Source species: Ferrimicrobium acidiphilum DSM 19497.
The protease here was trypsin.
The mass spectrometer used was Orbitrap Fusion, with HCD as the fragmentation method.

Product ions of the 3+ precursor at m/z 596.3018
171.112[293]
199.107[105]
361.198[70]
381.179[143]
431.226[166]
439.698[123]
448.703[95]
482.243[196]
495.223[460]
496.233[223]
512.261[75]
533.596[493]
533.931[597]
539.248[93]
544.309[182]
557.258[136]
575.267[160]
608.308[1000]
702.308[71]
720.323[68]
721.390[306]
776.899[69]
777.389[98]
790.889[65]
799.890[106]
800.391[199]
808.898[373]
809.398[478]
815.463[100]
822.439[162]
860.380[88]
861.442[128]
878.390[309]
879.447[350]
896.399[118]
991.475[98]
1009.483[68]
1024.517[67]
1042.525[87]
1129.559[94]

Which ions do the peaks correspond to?
y3 (381.18); y4 (495.22); y5 (608.31); y6 (721.39); y6²⁺ (361.20); y7 (822.44); y9 (1042.53); y10 (1129.56); y15²⁺ (808.90); b2 (171.11); y5-CH4SO (544.31); y8-CH4SO (815.46); y8-H2O (861.44); y8-H2O²⁺ (431.23); y9-H2O (1024.52); y15-CH4SO²⁺ (776.90); y15-H2O²⁺ (799.89); y15-NH3²⁺ (800.39); internal PT (199.11); internal PTSTTS (575.27); y15²⁺+i (809.40)

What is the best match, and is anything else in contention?
- AVPTSTTSYGTIINSM[Oxidation]K: 99%